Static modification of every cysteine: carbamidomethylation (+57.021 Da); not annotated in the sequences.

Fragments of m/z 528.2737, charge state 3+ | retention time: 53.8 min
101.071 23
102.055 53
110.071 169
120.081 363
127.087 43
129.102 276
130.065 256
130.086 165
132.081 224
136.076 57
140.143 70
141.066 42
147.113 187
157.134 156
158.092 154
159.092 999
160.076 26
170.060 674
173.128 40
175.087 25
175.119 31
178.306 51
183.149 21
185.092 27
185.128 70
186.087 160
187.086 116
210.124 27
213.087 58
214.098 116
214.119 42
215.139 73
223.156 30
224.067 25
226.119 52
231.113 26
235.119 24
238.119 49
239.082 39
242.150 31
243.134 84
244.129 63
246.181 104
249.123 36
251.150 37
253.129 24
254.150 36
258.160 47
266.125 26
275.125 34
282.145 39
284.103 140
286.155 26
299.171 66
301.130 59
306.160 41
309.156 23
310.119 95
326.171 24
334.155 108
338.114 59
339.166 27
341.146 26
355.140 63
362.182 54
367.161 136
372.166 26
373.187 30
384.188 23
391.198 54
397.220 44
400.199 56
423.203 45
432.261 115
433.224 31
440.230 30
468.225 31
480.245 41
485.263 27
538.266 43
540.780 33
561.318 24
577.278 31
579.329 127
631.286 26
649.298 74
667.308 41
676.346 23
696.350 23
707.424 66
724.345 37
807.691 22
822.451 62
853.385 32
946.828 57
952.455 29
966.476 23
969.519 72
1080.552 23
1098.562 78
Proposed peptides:
1. WNAIEFDKFWVK, probability 0.99
Calculated monoisotopic mass: 1581.7980 Da; Precursor mass error: +0.8 ppm; Cleavages seen: 10 of 11; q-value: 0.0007; From protein: Tyrosinase copper-binding domain-containing protein (O3P69_015327, A0AAW0T3R8); Location: 523-534; Measured neutral mass: 1581.799 Da
Peak labels: E immonium (102.055), F immonium (120.081), y(1)-H2O+ (129.102), y(1)-NH3+ (130.086), y(1)+ (147.113), W immonium (159.092), y(2)+ (246.181), b(2)-NH3+ (284.103), internal-NAI (299.171), b(2)+ (301.130), b(3)-NH3+ (355.140), b(3)+ (372.166), internal-FDK (391.198), y(3)+ (432.261), internal-FWV (433.224), b(4)-NH3+ (468.225), y(7)++ (485.263), internal-FDKF (538.266), y(8)-H2O++ (540.780), y(4)-H2O+ (561.318), internal-DKFW (577.278), y(4)+ (579.329), y(5)+ (707.424), y(6)+ (822.451), y(7)+ (969.519), y(8)-H2O+ (1080.552), y(8)+ (1098.562)

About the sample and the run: The analysed material came from Scylla paramamosain. Gill proteins extracted with 8 M urea and sonication, cleaned up, separated by SDS-PAGE in five fractions, in-gel trypsin digestion, fractions pooled; C18 nanoLC with 194 min gradient on Orbitrap Fusion Lumos, DDA HCD; MaxQuant LFQ. Cleavage enzyme: trypsin. Note that the data were acquired on Orbitrap Fusion Lumos with HCD fragmentation.